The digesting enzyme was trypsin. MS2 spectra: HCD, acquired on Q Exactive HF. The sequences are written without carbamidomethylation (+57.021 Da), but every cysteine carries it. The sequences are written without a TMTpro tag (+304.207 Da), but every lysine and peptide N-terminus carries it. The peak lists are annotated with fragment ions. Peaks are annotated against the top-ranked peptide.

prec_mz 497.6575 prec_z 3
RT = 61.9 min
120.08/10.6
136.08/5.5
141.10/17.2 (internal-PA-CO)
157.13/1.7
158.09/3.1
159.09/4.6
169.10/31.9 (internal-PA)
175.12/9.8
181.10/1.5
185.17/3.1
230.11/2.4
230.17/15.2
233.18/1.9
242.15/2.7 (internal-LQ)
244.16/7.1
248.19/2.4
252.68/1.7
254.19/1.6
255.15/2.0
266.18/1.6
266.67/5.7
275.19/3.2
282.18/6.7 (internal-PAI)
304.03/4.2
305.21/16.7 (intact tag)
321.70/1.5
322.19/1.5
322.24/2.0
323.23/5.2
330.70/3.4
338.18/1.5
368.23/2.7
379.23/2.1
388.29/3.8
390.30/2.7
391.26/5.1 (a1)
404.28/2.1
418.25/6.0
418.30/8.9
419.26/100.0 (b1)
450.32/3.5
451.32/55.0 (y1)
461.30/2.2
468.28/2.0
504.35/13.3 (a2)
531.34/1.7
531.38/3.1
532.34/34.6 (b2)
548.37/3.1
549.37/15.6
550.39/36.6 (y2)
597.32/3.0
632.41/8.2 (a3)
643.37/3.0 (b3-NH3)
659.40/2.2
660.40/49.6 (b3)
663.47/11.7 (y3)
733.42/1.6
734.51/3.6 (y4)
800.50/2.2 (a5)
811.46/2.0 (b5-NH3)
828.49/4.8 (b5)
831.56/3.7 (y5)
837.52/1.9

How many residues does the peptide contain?
It contains 8 residues.

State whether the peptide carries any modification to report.
No.

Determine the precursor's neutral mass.
A neutral mass of 1489.951 Da follows from (m/z − 1.00728) × 3.

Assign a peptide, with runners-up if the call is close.
1. NLQPAIVK (0.99)

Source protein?
Alpha-1-inhibitor 3 (A1i3, P14046), residues 1444 to 1451; it is shared, with other genes numbering 7.

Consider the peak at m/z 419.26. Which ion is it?
m/z 419.26 represents b1, namely the first residue (N), charge 1+.

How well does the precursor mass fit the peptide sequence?
Taking 497.6565 as the calculated m/z, the error equals +2.0 ppm.